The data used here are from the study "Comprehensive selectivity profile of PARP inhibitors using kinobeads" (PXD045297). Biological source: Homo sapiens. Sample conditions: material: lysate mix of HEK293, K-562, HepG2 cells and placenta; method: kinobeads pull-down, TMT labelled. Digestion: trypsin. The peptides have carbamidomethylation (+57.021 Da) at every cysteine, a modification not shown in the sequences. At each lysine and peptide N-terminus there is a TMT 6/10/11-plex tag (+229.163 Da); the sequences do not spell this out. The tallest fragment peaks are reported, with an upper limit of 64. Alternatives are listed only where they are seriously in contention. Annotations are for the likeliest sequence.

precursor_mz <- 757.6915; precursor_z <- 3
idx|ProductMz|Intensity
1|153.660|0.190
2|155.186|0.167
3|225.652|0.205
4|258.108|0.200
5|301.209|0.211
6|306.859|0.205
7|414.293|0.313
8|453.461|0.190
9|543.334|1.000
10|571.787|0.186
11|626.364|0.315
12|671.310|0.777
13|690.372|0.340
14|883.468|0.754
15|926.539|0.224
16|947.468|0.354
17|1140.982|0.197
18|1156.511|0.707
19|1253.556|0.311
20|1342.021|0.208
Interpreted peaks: 671.310 is y(5); 1156.511 is y(9); 1253.556 is y(10) +P; 301.209 is b(1) +A; 414.293 is b(2) +I; 543.334 is b(3) +E; 690.372 is b(4) +M(+15.99); 947.468 is b(7) +AEG; 883.468 is b(7)-CH4SO; 258.108 is AEG internal
Top candidate: AIEM(+15.99)AEGAPPLCDMHPMR
Confidence: 90%
Other possibilities: none found
PTMs: oxidation on M4
Chemical formula: C92[13C]4H156N25[15N]O29S4
Mass error: +0.3 ppm
Matched intensity: 70%
Termini: one end was not made by the enzyme
Stretches of unproven order: A5-G7, P10-D13, M14-R18